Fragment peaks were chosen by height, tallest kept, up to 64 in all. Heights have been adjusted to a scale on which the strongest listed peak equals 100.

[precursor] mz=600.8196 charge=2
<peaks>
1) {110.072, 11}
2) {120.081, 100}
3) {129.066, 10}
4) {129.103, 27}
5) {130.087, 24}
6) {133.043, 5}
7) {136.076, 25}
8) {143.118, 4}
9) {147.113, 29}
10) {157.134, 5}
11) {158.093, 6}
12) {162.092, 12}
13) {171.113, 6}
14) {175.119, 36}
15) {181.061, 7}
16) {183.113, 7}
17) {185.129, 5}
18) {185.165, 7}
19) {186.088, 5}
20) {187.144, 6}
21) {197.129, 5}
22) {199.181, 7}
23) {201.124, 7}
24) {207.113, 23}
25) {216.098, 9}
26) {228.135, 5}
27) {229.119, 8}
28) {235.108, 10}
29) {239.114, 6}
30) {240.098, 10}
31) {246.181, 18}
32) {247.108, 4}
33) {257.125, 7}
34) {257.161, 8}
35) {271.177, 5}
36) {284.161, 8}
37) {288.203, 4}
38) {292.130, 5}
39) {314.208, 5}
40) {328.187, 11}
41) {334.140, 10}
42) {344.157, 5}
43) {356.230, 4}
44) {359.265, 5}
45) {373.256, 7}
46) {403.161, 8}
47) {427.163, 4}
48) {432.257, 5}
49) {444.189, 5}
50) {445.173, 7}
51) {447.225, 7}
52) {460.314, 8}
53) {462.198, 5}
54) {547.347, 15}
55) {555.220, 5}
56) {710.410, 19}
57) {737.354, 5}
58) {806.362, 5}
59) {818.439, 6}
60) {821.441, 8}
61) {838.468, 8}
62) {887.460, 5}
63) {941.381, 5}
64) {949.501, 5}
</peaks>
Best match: FSQQYSTIVK
Probability: 99%
Modified residues: none | Calculated mass: 1199.6186 Da | Error: +5.0 ppm | Explained intensity: 53% | Bond coverage: 8 of 9 | Taxon: Mus musculus
Identified fragments:
<peaks>
1) {110.072, 11} <?>
2) {120.081, 100} <imm. F>
3) {129.066, 10} <?>
4) {129.103, 27} <y1-H2O>
5) {130.087, 24} <y1-NH3>
6) {133.043, 5} <?>
7) {136.076, 25} <imm. Y>
8) {143.118, 4} <?>
9) {147.113, 29} <y1>
10) {157.134, 5} <?>
11) {158.093, 6} <?>
12) {162.092, 12} <?>
13) {171.113, 6} <?>
14) {175.119, 36} <?>
15) {181.061, 7} <?>
16) {183.113, 7} <?>
17) {185.129, 5} <?>
18) {185.165, 7} <?>
19) {186.088, 5} <?>
20) {187.144, 6} <?>
21) {197.129, 5} <?>
22) {199.181, 7} <?>
23) {201.124, 7} <?>
24) {207.113, 23} <a2>
25) {216.098, 9} <internal SQ>
26) {228.135, 5} <?>
27) {229.119, 8} <?>
28) {235.108, 10} <b2>
29) {239.114, 6} <?>
30) {240.098, 10} <?>
31) {246.181, 18} <y2>
32) {247.108, 4} <?>
33) {257.125, 7} <internal QQ>
34) {257.161, 8} <?>
35) {271.177, 5} <?>
36) {284.161, 8} <?>
37) {288.203, 4} <?>
38) {292.130, 5} <internal QY>
39) {314.208, 5} <internal TIV>
40) {328.187, 11} <?>
41) {334.140, 10} <?>
42) {344.157, 5} <internal SQQ>
43) {356.230, 4} <?>
44) {359.265, 5} <y3>
45) {373.256, 7} <?>
46) {403.161, 8} <?>
47) {427.163, 4} <?>
48) {432.257, 5} <?>
49) {444.189, 5} <?>
50) {445.173, 7} <?>
51) {447.225, 7} <?>
52) {460.314, 8} <y4>
53) {462.198, 5} <?>
54) {547.347, 15} <y5>
55) {555.220, 5} <?>
56) {710.410, 19} <y6>
57) {737.354, 5} <?>
58) {806.362, 5} <?>
59) {818.439, 6} <?>
60) {821.441, 8} <y7-NH3>
61) {838.468, 8} <y7>
62) {887.460, 5} <?>
63) {941.381, 5} <?>
64) {949.501, 5} <y8-NH3>
</peaks>

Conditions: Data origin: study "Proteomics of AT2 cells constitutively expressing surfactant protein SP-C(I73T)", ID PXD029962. This one is from Mus musculus. Proteomic comparison of isolated lung alveolar type 2 cells from postnatal day 21 mice. Mice carry the surfactant protein C I73T knock-in mutation, with or without AT2-specific Emc3 deletion, and are compared with controls. The aim is to see how Emc3 loss changes the proteome altered by the mutation. Recorded for this sample: strain: C57BL/6J; material: isolated lung alveolar type 2 cells; genotype: Sftpc I73T knock-in (I73T/CreERT). Enzyme: trypsin. Instrument used: Q Exactive HF. Fragmentation used: HCD.